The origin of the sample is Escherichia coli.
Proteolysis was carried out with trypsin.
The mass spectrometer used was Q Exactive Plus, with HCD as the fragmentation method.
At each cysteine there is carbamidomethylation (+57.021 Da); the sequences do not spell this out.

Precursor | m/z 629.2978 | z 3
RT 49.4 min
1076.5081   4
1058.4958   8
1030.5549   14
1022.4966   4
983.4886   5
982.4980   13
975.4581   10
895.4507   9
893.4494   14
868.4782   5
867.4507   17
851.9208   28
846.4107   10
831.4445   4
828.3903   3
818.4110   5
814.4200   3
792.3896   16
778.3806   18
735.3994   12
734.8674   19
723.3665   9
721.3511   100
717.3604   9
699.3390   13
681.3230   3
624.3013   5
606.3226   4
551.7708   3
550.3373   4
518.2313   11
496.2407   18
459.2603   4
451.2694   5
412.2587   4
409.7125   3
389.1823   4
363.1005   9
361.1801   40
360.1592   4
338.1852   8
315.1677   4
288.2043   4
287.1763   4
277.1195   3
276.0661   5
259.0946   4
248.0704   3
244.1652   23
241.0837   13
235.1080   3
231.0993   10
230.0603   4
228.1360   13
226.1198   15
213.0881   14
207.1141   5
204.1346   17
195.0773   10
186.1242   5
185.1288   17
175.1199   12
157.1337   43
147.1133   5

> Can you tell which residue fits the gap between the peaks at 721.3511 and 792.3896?
The peaks are 71.0385 apart, matching alanine (A) with residue mass 71.0371.

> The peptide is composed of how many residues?
17 amino acid residues.

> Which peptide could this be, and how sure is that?
EETGKTAFETAPQYEGK 0.99

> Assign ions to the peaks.
721.3511  y6+
361.1801  y6++
496.2407  y4+
204.1346  y2+
792.3896  y7+
241.0837  b2-H2O+
699.3390  b7-H2O+
231.0993  a2+
186.1242  y2-H2O+
147.1133  y1+
624.3013  y5+
259.0946  b2+
389.1823  int. PQY
315.1677  y3-H2O+

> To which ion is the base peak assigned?
m/z 721.3511 is assigned as y6+, that is, the last 6 residues (PQYEGK), charge 1+.

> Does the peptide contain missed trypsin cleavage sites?
1 missed: after K5.

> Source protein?
Ketol-acid reductoisomerase (NADP(+)) (ilvC, P58256), residues 332 to 348.

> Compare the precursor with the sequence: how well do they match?
That is an error of -1.4 ppm, since the calculated m/z is 629.2987.